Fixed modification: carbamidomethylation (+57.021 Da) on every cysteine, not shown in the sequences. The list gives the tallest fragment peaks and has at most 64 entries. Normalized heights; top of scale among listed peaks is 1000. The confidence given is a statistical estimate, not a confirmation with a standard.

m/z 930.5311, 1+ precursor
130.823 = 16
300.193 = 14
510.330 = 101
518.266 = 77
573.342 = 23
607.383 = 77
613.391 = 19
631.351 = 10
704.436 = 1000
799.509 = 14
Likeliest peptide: PEPPPLIAP
Reliability: near certain, 99%
Mods: none
Molecular formula: C45H71N9O12
Theoretical neutral mass: 929.5222 Da
Precursor error: +1.7 ppm
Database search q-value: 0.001
Protein match: Calmodulin-binding transcription activator 2 (CAMTA2, O94983)
Precursor neutral mass: 929.524 Da
Annotation: 300.193 [y3], 510.330 [y5], 518.266 [b5], 607.383 [y6], 631.351 [b6], 704.436 [y7]

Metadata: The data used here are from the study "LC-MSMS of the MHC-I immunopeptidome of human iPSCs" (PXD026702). Origin (species): Homo sapiens. Conditions of this sample: strain: hiPSC22; material: cells; treatment: untreated; extract: MHC class I immunoprecipitation (W6/32). The workflow contained no protease digestion step. The instrument in this experiment was Q Exactive HF.